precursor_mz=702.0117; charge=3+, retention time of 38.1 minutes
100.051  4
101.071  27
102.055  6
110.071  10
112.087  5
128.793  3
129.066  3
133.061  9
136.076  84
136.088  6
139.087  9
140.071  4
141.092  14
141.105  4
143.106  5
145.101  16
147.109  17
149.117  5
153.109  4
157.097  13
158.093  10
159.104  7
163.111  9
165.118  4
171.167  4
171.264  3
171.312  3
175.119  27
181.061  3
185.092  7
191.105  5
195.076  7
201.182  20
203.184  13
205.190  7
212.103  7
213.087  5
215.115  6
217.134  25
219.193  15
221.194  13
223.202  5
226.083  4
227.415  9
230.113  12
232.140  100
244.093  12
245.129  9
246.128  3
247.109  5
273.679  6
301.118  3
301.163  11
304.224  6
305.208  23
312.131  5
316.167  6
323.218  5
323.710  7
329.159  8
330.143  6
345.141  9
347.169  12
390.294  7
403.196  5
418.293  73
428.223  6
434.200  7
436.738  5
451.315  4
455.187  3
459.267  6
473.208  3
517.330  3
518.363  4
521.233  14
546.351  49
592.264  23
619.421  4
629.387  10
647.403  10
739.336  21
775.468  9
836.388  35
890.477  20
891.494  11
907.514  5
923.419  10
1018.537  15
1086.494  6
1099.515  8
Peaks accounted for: 101.071 imm. Q; 112.087 imm. R-NH3; 136.076 imm. Y; 157.097 internal-SP-CO; 158.093 y1-NH3; 175.119 y1; 185.092 internal-SP; 212.103 internal-QT-H2O; 215.115 y2-NH3; 217.134 internal-PF-CO; 230.113 internal-QT; 232.140 y2; 244.093 internal-QD; 245.129 internal-PF; 316.167 internal-PFA; 329.159 y3-H2O; 330.143 y3-NH3; 345.141 internal-TQD; 347.169 y3; 403.196 internal-SPFA; 418.293 b1; 434.200 y4; 518.363 a2; 521.233 y5; 546.351 b2; 592.264 y6; 629.387 b3-H2O; 647.403 b3; 739.336 y7; 775.468 b4; 836.388 y8; 890.477 b5; 923.419 y9; 1018.537 b6; 1086.494 y10
Proposed sequence: (itraq8)-IQTQDQYSPFASSN(deam)GR
Confidence in the match: confident, 99%
Calculated monoisotopic mass: 2103.0176 Da
Measured neutral mass: 2103.013 Da
Residues the ladder does not order: none

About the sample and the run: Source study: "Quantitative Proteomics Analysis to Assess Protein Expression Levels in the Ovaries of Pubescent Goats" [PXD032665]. Sample: Capra hircus. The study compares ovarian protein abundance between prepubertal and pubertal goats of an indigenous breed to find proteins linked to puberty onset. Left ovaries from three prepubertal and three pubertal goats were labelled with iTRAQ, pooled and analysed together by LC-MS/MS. Conditions of this sample: strain: Anhui white goat; material: ovary; itraq mix: prepubertal and pubertal ovaries. enzyme=trypsin. The experiment used Q Exactive HF as its mass spectrometer.